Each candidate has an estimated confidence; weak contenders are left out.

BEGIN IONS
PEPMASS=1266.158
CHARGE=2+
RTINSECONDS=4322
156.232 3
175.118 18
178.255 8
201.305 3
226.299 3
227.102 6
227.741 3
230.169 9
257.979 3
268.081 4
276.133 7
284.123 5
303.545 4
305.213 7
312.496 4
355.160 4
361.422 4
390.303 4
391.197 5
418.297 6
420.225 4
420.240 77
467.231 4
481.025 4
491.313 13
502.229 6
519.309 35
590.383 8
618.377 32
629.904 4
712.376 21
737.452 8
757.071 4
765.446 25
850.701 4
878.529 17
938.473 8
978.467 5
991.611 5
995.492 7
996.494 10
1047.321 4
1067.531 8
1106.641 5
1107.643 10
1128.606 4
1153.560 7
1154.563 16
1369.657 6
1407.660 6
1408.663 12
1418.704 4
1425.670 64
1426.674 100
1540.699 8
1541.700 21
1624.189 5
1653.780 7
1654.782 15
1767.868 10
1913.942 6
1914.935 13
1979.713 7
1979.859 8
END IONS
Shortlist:
- (tmtpro)-DVVFLIDGSQSAGPEFQYVR: 0.99
Modifications: a TMTpro tag on the N-terminus | Elemental formula: C109[13C]7H176N26[15N]2O35 | Monoisotopic mass: 2530.3028 Da | Explained intensity: 71% | Cleavages seen: 12 of 19 | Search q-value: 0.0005 | Measured neutral mass: 2530.301 Da | Order not fixed by the main ion series: G8-Q10, S11-A12, P14-E15, F16-V19
Peak labels: 175.118 is y(1), 227.102 is internal PE, 276.133 is internal FQ, 284.123 is internal GPE, 305.213 is intact tag, 355.160 is internal AGPE, 391.197 is internal QYV, 420.225 is y(3)-NH3, 420.240 is b(1), 491.313 is a(2), 502.229 is internal PEFQ, 519.309 is b(2), 590.383 is a(3), 618.377 is b(3), 712.376 is y(5), 737.452 is a(4), 765.446 is b(4), 878.529 is b(5), 938.473 is y(7), 978.467 is y(8)-NH3, 991.611 is b(6), 995.492 is y(8), 1106.641 is b(7), 1153.560 is y(10), 1407.660 is y(13)-H2O, 1425.670 is y(13), 1426.674 is y(13) isotope, 1540.699 is y(14), 1653.780 is y(15), 1913.942 is y(17), 1914.935 is y(17) isotope

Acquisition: Biological source: Homo sapiens. Recorded for this sample: strain: IMR-90; material: lung fibroblast culture supernatant (secretome); method: TMT multiplexed, Orbitrap Fusion Lumos; extract: tryptic peptides. The proteins were cleaved with trypsin.